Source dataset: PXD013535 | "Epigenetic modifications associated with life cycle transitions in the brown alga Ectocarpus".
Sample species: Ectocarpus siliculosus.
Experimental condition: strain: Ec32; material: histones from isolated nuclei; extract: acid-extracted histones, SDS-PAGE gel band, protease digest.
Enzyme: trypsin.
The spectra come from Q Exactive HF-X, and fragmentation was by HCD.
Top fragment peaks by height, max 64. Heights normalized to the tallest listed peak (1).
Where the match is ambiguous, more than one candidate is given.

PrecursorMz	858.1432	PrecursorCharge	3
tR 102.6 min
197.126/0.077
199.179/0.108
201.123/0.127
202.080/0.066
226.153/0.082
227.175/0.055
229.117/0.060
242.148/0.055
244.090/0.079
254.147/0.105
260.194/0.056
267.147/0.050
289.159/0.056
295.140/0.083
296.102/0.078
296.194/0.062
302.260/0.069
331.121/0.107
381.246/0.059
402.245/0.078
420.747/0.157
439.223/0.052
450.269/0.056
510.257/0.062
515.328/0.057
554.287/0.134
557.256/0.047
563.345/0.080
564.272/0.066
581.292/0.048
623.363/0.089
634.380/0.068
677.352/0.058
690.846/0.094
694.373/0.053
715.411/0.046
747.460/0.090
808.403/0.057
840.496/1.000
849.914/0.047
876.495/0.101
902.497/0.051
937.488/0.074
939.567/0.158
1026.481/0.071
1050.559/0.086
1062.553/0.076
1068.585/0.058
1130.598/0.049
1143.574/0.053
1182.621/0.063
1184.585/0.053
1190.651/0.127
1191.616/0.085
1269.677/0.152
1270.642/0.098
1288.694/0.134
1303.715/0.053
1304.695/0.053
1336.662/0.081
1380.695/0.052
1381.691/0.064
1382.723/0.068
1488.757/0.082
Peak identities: 260.194 [y2+], 840.496 [y8+], 420.747 [y8++], 939.567 [y9+], 1068.585 [y10+], 1182.621 [y11+], 1269.677 [y12+], 254.147 [b3+], 450.269 [b5+], 563.345 [b6+], 634.380 [b7+], 747.460 [b8+], 876.495 [b9+], 1190.651 [b11+], 1303.715 [b12+], 226.153 [a3+], 296.194 [internal VPV], 331.121 [internal SNE], 381.246 [internal PVLA], 439.223 [internal PNNL]
Interpretation: GPVPVLALEWQISNEVPNNLAALK (probable, 90%)
PTMs: none; Formula: C118H190N30O34; Calculated mass: 2571.4061 Da; Error: +0.7 ppm; Explained intensity: 46%; Bonds covered: 13 of 23; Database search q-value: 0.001; Protein: Coenzyme Q-binding protein COQ10 START domain-containing protein (Esi_0087_0008, D7G841); Residues: 161-184; Stretches of unproven order: G1-V3, P4-V5, W10-Q11, P17-A22, L23-K24